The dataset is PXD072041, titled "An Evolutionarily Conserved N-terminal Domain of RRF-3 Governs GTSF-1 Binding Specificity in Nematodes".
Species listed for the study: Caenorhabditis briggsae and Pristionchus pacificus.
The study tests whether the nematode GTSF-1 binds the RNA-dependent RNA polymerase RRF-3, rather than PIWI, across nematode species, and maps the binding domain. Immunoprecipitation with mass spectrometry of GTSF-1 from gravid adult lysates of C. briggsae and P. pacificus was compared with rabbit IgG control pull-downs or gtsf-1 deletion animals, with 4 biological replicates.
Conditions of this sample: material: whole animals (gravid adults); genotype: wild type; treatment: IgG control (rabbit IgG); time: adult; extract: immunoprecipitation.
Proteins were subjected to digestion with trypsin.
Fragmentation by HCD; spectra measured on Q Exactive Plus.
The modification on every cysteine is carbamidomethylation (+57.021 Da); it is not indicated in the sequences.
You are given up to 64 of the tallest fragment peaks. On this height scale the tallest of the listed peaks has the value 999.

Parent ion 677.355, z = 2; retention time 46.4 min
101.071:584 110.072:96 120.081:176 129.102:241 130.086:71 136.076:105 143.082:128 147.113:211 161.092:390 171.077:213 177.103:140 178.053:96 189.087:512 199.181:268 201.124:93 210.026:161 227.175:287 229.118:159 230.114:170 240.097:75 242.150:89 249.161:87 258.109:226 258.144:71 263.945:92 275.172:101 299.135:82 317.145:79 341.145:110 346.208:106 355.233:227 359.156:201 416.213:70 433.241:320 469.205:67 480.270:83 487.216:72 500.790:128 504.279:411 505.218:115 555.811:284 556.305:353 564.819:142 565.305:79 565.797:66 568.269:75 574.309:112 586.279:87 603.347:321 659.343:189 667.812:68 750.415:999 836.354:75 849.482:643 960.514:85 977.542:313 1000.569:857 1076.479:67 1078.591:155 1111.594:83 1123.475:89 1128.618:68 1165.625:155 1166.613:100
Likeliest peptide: TSSTQVFVASAQK, near certain
Molecular formula: C58H96N16O21
Calculated monoisotopic mass: 1352.6936 Da
Share of listed intensity explained: 59%
Protein match: histidine--tRNA ligase (WBGene00106741, A0A2A6CBX5)
Protein positions: 427-439
Order not shown by the fragments: T1-S2
Annotation:
101.071 584 imm Q
110.072 96 ?
120.081 176 imm F
129.102 241 y(1)-H2O+
130.086 71 y(1)-NH3+
136.076 105 ?
143.082 128 ?
147.113 211 y(1)+
161.092 390 a(2)+
171.077 213 b(2)-H2O+
177.103 140 ?
178.053 96 ?
189.087 512 b(2)+
199.181 268 ?
201.124 93 ?
210.026 161 ?
227.175 287 ?
229.118 159 ?
230.114 170 internal TQ
240.097 75 ?
242.150 89 ?
249.161 87 ?
258.109 226 b(3)-H2O+
258.144 71 y(2)-NH3+
263.945 92 ?
275.172 101 y(2)+
299.135 82 internal STQ-H2O
317.145 79 internal STQ
341.145 110 ?
346.208 106 y(3)+
355.233 227 ?
359.156 201 b(4)-H2O+
416.213 70 y(4)-NH3+
433.241 320 y(4)+
469.205 67 ?
480.270 83 y(9)-H2O++
487.216 72 b(5)-H2O+
500.790 128 ?
504.279 411 y(5)+
505.218 115 ?
555.811 284 ?
556.305 353 ?
564.819 142 ?
565.305 79 ?
565.797 66 ?
568.269 75 ?
574.309 112 y(11)-H2O++
586.279 87 b(6)-H2O+
603.347 321 y(6)+
659.343 189 ?
667.812 68 ?
750.415 999 y(7)+
836.354 75 ?
849.482 643 y(8)+
960.514 85 y(9)-NH3+
977.542 313 y(9)+
1000.569 857 ?
1076.479 67 ?
1078.591 155 y(10)+
1111.594 83 ?
1123.475 89 ?
1128.618 68 ?
1165.625 155 y(11)+
1166.613 100 ?